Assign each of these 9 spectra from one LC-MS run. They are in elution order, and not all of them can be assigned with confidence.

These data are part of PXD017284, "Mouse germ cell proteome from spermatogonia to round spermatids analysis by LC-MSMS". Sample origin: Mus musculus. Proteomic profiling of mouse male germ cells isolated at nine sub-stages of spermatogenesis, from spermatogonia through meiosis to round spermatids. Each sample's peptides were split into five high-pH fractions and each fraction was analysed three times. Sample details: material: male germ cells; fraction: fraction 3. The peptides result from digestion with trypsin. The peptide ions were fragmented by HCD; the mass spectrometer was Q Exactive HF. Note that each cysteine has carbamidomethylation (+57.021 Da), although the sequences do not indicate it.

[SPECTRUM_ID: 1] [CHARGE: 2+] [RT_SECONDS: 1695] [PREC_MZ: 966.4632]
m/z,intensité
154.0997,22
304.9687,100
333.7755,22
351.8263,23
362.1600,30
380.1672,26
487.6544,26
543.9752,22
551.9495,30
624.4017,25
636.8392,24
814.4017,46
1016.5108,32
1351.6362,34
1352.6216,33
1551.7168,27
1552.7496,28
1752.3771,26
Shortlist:
1. NQHSLYTATTPPSSSPSR selected as M+1 (uncertain)
Fragment annotation:
* 814.40 = y8
* 1016.51 = y10 +TT
* 1351.64 = y13 +YTA
* 380.17 = b3 +NQH
* 362.16 = b3-H2O

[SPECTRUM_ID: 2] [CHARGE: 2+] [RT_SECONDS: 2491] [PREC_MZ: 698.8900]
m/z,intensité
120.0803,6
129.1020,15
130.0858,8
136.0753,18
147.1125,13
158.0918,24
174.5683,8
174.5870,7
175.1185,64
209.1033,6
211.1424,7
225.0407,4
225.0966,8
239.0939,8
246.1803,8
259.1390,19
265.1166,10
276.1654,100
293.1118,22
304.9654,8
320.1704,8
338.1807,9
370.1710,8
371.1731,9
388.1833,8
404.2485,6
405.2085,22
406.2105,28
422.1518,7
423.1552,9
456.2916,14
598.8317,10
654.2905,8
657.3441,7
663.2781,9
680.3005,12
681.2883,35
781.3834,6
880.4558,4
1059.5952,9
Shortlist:
1. LSHAN(+0.98)SAVVLSAVK (favoured)
Fragment annotation:
* 147.11 = y1 +K
* 246.18 = y2 +V
* 404.25 = y4 +SA
* 1059.60 = y11
* 598.83 = y12 2+ +H
* 338.18 = b3 +LSH
* 781.38 = b8
* 880.46 = b9 +V
* 129.10 = y1-H2O
* 130.09 = y1-NH3
* 320.17 = b3-H2O

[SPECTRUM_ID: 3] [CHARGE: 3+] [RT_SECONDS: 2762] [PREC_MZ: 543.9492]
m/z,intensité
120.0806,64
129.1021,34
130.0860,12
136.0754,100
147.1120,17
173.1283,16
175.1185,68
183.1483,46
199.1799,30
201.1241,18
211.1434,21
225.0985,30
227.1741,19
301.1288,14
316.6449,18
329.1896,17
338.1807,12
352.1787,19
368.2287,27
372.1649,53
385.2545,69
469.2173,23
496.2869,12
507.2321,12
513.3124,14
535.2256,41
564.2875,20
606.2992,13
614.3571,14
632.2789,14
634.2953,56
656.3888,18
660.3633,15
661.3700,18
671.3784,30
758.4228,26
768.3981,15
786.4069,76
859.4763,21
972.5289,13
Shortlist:
1. AYHYVPLN(+0.98)GTQPIR (probable)
Molecular formula: C75H112N20O21
Fragment annotation:
* 175.12 = y1 +R
* 385.25 = y3 +PI
* 513.31 = y4 +Q
* 614.36 = y5 +T
* 671.38 = y6 +G
* 786.41 = y7 +N(+0.98)
* 372.16 = b3 +AYH
* 535.23 = b4 +Y
* 634.30 = b5 +V
* 368.23 = y3-NH3
* 496.29 = y4-NH3
* 768.40 = y7-H2O
* 507.23 = a4
* 606.30 = a5
* 183.15 = internal PL-CO
* 211.14 = internal PL
* 301.13 = internal YH
* 136.08 = Y immonium

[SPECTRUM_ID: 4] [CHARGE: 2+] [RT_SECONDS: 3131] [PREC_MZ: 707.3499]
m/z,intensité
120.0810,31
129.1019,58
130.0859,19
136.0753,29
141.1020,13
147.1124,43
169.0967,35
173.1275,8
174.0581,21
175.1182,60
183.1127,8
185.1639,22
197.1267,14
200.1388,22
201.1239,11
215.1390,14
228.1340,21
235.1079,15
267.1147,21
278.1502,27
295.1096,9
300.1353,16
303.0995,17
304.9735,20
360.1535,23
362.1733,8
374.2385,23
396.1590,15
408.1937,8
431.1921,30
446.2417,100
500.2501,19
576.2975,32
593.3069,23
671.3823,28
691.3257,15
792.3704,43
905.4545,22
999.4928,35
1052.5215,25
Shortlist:
1. LTM(+15.99)FLTDSN(+0.98)NIK (probable)
Molecular formula: C61H100N14O22S
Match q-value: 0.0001
Fragment annotation:
* 147.11 = y1 +K
* 374.24 = y3 +NI
* 576.30 = y5 +SN(+0.98)
* 691.33 = y6 +D
* 792.37 = y7 +T
* 905.45 = y8 +L
* 1052.52 = y9 +F
* 215.14 = b2 +LT
* 362.17 = b3 +M(+15.99)
* 129.10 = y1-H2O
* 130.09 = y1-NH3
* 197.13 = b2-H2O
* 396.16 = internal TM(+15.99)F
* 408.19 = internal M(+15.99)FL
* 120.08 = F immonium

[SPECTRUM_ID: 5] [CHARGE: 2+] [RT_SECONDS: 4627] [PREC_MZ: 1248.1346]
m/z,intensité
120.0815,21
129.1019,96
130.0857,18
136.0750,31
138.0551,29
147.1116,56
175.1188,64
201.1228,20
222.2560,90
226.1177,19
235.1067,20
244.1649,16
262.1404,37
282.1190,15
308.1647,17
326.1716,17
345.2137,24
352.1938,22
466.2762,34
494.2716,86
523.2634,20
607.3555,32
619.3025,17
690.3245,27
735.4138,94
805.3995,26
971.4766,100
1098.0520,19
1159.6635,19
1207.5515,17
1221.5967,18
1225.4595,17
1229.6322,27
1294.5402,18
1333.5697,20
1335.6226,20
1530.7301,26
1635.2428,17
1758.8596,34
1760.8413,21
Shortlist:
1. IVSGHLQPNLVDLCASVAELDDK selected as M+2 (probable)
Molecular formula: C107H177N29O37S
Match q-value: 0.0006
Fragment annotation:
* 147.11 = y1 +K
* 262.14 = y2 +D
* 619.30 = y5 +ELD
* 690.32 = y6 +A
* 1335.62 = y12
* 1758.86 = y16
* 494.27 = b5
* 607.36 = b6 +L
* 735.41 = b7 +Q
* 129.10 = y1-H2O
* 130.09 = y1-NH3
* 1530.73 = y14-NH3
* 466.28 = a5
* 282.12 = internal SGH

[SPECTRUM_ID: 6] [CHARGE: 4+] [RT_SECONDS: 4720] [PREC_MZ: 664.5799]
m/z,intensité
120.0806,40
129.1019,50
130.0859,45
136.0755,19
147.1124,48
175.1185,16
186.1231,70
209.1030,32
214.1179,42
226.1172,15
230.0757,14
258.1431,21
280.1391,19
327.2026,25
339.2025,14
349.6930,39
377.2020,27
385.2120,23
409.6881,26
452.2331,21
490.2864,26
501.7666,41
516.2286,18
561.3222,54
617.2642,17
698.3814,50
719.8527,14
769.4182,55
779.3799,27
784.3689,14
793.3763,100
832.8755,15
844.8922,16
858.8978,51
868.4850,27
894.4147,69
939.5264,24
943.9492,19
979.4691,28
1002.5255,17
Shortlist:
1. NVLLDPQLVPGGGASEMAVAHALTEK and a calcium ion in place of two protons (+37.947 Da), position not fixed by the fragments (uncertain)
Fragment annotation:
* 147.11 = y1 +K
* 377.20 = y3 +TE
* 490.29 = y4 +L
* 561.32 = y5 +A
* 698.38 = y6 +H
* 349.69 = y6 2+
* 769.42 = y7 +A
* 385.21 = y7 2+
* 868.49 = y8 +V
* 939.53 = y9 +A
* 214.12 = b2 +NV
* 327.20 = b3 +L
* 129.10 = y1-H2O
* 130.09 = y1-NH3
* 258.14 = y2-H2O
* 186.12 = a2
* 209.10 = internal AH
* 226.12 = internal PQ
* 280.14 = internal AHA
* 339.20 = internal PQL

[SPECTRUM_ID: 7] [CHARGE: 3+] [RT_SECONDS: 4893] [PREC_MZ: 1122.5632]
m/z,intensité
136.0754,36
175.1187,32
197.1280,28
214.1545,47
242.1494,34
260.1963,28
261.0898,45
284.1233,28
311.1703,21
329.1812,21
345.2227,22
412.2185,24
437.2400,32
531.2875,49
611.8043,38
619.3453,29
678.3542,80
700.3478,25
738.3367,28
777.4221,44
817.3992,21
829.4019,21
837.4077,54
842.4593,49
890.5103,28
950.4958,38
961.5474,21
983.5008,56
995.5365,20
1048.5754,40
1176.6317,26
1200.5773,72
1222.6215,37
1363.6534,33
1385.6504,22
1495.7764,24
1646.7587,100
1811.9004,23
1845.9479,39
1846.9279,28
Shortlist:
1. LDDKDLPSVPPLELSVPADYPAQSPMWIDR selected as M+1 (uncertain)
Fragment annotation:
* 175.12 = y1 +R
* 817.40 = y6
* 1200.58 = y10
* 1363.65 = y11 +Y
* 1646.76 = y14 +PAD
* 700.35 = b6
* 983.50 = b9 +PSV
* 1222.62 = b23-NH3 2+
* 284.12 = internal PAD
* 437.24 = internal PPLE
* 136.08 = Y immonium

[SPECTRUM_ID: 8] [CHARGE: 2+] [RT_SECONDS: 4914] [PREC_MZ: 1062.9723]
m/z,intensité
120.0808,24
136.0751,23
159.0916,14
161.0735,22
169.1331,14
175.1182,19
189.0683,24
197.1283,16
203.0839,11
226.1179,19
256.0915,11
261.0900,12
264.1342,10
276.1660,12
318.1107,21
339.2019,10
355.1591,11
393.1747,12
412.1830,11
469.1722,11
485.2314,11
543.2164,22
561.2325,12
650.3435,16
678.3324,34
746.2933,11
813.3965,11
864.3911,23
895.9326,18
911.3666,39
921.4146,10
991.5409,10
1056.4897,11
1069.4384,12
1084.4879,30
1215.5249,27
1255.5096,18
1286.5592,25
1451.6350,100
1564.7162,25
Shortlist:
1. GMEGSVLPVWSAHGEGYMAF (probable)
Molecular formula: C96H137N23O28S2
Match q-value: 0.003
Specificity: one end was not made by the enzyme
Fragment annotation:
* 911.37 = y8
* 1069.44 = y10 +SA
* 1255.51 = y11 +W
* 1451.64 = y13 +PV
* 1564.72 = y14 +L
* 189.07 = b2 +GM
* 318.11 = b3 +E
* 561.23 = b6 +GSV
* 543.22 = b6-H2O
* 161.07 = a2
* 169.13 = internal PV-CO
* 197.13 = internal PV
* 203.08 = internal MA
* 261.09 = internal ME
* 678.33 = internal PVWSAH
* 120.08 = F immonium
* 136.08 = Y immonium
* 159.09 = W immonium

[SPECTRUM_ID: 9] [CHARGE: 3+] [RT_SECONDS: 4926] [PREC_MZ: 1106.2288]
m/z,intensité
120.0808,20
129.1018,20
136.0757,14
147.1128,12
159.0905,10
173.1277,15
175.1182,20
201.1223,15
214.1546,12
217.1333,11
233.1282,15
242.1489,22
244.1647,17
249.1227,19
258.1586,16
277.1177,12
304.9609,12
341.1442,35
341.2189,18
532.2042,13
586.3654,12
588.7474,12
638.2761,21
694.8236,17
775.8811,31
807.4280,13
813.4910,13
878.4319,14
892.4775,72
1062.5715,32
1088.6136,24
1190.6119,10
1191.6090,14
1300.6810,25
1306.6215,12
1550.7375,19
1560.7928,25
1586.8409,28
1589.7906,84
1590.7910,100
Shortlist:
1. ELEESHDQHAVLVLQPAVEAFFLVHATER selected as M+2 (uncertain)
Fragment annotation:
* 175.12 = y1 +R
* 1190.61 = y10
* 1586.84 = y14
* 588.75 = b10 2+
* 638.28 = b11 2+ +V
* 694.82 = b12 2+ +L
* 120.08 = F immonium
* 1191.61 = y10 isotope